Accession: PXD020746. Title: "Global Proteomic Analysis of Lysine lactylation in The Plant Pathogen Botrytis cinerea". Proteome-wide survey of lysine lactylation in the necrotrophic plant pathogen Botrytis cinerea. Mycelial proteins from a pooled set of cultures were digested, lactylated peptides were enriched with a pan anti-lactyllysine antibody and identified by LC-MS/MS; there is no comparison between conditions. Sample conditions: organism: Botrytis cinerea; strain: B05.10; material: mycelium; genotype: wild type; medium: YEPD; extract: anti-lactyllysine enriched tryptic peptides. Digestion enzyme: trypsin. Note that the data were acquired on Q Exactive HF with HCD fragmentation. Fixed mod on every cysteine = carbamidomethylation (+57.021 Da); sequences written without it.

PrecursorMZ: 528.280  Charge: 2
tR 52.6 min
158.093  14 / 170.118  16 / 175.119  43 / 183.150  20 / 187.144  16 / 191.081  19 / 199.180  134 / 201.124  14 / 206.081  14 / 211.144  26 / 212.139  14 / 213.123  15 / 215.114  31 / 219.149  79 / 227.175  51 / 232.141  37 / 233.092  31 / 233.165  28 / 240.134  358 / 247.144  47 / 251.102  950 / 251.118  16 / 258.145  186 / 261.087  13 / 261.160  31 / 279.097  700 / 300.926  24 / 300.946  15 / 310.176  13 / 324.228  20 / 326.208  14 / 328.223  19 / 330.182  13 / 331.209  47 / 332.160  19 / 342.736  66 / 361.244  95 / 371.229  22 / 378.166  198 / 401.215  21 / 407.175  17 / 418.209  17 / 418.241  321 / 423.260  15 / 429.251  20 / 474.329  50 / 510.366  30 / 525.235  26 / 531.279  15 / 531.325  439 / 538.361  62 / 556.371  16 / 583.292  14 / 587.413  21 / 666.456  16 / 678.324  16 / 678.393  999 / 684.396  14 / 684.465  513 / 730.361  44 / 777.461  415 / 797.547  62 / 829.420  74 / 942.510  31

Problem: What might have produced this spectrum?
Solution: DYVFLSVGR [confident, 99%]

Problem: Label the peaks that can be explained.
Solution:
- y1-NH3, 158.093
- y1, 175.119
- int(LS), 201.124
- y2-NH3, 215.114
- int(VF-CO), 219.149
- y2, 232.141
- int(FL-CO), 233.165
- int(VF), 247.144
- a2, 251.102
- b2-H2O, 261.087
- int(FL), 261.160
- b2, 279.097
- y3, 331.209
- b3, 378.166
- y4-NH3, 401.215
- y4, 418.241
- b4, 525.235
- y5, 531.325
- y6, 678.393
- y7, 777.461

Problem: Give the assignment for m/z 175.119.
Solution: m/z 175.119 represents y1, namely the last residue (R), charge 1+.